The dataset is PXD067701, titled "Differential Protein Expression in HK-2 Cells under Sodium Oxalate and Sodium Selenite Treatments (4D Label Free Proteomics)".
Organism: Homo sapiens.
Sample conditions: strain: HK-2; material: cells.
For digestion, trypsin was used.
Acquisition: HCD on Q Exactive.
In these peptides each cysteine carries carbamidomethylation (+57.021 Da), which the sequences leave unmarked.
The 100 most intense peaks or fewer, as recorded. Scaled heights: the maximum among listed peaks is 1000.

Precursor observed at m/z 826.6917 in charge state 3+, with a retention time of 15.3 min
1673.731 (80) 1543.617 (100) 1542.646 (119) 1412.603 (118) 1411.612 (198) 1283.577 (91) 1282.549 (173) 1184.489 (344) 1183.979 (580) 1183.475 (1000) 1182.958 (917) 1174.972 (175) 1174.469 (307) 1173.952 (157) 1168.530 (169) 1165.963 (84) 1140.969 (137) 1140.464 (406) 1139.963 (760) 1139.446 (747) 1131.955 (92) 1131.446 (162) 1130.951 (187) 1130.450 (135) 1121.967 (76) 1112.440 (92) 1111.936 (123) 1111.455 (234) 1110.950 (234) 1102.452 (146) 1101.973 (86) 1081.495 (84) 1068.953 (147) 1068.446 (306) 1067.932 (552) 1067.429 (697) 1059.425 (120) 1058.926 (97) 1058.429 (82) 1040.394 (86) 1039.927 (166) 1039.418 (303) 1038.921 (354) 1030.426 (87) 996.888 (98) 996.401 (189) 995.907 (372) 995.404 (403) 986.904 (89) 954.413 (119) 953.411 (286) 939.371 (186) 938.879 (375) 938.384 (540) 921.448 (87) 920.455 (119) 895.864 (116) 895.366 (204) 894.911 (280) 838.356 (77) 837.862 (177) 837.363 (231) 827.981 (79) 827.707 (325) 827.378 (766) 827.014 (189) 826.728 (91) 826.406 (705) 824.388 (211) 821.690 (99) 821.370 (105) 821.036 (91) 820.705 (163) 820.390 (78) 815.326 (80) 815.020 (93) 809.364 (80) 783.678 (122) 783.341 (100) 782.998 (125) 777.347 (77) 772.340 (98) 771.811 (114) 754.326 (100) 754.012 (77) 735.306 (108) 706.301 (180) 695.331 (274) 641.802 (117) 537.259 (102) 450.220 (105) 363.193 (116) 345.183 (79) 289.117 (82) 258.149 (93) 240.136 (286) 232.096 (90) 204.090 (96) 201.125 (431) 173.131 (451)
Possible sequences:
* ISGSGSNSDMMENSKEEGTSSSEK (prob. 0.99)
Mods: none | Taxon: Homo sapiens
Assignments: 173.131: a2, 201.125: b2, 232.096: int(SGS), 240.136: b3-H2O, 258.149: b3, 289.117: int(SNS), 345.183: b4, 363.193: y3, 450.220: y4, 537.259: y5, 641.802: y12²⁺, 695.331: y7, 706.301: y13²⁺, 754.326: b15-H2O²⁺, 837.363: y15²⁺, 837.862: y15²⁺ M+1, 838.356: y15²⁺ M+2, 938.384: y17²⁺, 938.879: y17²⁺ M+1, 953.411: y9, 954.413: y9 M+1, 986.904: y18-NH3²⁺, 995.404: y18²⁺, 995.907: y18²⁺ M+1, 996.401: y18²⁺ M+2, 1030.426: y19-NH3²⁺, 1038.921: y19²⁺, 1039.418: a11, 1058.429: b21²⁺, 1058.926: b21²⁺ M+1, 1059.425: b21²⁺ M+2, 1067.429: b11, 1081.495: y10, 1102.452: y21-NH3²⁺, 1110.950: y21²⁺, 1111.455: y21²⁺ M+1, 1130.450: y22-H2O²⁺, 1130.951: y22-H2O²⁺ M+1, 1131.446: y22-H2O²⁺ M+2, 1131.955: y22-H2O²⁺ M+3, 1139.446: y22²⁺, 1168.530: y11, 1173.952: y23-H2O²⁺, 1174.469: y23-NH3²⁺, 1174.972: y23-NH3²⁺ M+1, 1182.958: y23²⁺, 1411.612: y13, 1412.603: y13 M+1, 1542.646: y14, 1673.731: y15